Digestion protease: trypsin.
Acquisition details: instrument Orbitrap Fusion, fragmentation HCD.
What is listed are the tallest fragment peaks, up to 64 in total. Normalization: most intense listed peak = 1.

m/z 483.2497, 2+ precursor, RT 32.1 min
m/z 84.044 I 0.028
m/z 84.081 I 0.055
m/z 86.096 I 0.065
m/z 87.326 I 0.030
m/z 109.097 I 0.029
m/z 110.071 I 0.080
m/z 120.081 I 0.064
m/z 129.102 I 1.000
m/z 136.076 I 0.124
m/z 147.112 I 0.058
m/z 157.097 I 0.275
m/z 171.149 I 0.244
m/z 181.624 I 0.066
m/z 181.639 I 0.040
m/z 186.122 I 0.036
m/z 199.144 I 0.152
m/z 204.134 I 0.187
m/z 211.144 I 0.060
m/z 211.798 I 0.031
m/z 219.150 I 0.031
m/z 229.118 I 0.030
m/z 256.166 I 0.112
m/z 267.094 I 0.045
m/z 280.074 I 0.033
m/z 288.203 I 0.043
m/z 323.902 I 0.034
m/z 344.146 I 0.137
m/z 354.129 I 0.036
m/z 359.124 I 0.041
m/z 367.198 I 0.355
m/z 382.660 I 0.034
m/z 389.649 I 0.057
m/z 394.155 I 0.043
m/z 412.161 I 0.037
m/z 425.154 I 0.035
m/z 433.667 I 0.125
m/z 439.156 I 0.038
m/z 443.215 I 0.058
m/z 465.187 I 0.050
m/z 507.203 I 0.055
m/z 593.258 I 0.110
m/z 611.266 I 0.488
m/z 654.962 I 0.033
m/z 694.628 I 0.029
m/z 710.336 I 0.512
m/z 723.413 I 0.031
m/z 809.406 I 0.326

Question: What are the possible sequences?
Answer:
1. GVVVEDYGK, firm

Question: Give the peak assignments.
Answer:
147.11: y1+
204.13: y2+
367.20: y3+
611.27: y5+
710.34: y6+
809.41: y7+
157.10: b2+
256.17: b3+
186.12: y2-H2O+
593.26: y5-H2O+
129.10: a2+
171.15: internal VV-CO
199.14: internal VV
229.12: internal VE
344.15: internal VED
443.22: internal VVED
84.04: imm(E-H2O)
84.08: imm(K-NH3)
136.08: imm(Y)

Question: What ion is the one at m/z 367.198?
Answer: m/z: 367.198 | Ion: y3+ | Description: the last 3 residues (YGK), charge 1+

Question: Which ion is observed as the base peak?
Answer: What appears at m/z 129.102 is a2+, namely the first 2 residues (GV), charge 1+, minus CO.

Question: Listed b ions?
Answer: b2 and b3.